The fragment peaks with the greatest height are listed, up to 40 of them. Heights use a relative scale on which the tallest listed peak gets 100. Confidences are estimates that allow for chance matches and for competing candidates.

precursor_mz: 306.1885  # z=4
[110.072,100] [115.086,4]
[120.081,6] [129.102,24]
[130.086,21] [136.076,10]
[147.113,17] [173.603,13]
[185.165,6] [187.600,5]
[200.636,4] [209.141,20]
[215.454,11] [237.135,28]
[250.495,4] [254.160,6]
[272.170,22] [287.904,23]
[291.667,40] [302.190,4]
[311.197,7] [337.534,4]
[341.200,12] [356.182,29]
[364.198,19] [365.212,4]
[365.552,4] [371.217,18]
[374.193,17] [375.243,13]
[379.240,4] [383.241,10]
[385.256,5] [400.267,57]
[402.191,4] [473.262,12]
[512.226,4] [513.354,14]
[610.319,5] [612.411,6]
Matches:
1) HVHVHVLPRK (99%)
PTMs: none; Calculated monoisotopic mass: 1220.7254 Da; Error: -0.4 ppm; Cleavages seen: 7 of 9; Order not fixed by the main ion series: H1-V2, P8-R9
Annotation:
[110.072,100](imm H) [115.086,4](?)
[120.081,6](?) [129.102,24](y1-H2O)
[130.086,21](y1-NH3) [136.076,10](?)
[147.113,17](y1) [173.603,13](?)
[185.165,6](?) [187.600,5](b3++)
[200.636,4](y3++) [209.141,20](a2)
[215.454,11](?) [237.135,28](b2)
[250.495,4](y6+++) [254.160,6](int(PR))
[272.170,22](?) [287.904,23](?)
[291.667,40](?) [302.190,4](?)
[311.197,7](?) [337.534,4](?)
[341.200,12](?) [356.182,29](b3-H2O)
[364.198,19](?) [365.212,4](?)
[365.552,4](?) [371.217,18](?)
[374.193,17](b3) [375.243,13](y6++)
[379.240,4](?) [383.241,10](y3-NH3)
[385.256,5](?) [400.267,57](y3)
[402.191,4](?) [473.262,12](b4)
[512.226,4](?) [513.354,14](y4)
[610.319,5](b5) [612.411,6](y5)

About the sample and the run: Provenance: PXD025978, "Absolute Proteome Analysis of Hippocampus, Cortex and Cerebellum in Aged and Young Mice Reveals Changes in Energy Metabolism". Material from Mus musculus was analysed. Sample details: strain: C57BL/10J; extract: SDS lysate, MED FASP LysC and trypsin digest. Proteins were cut into peptides with trypsin. Mass spectrometer: Q Exactive HF. Fragmentation method: HCD.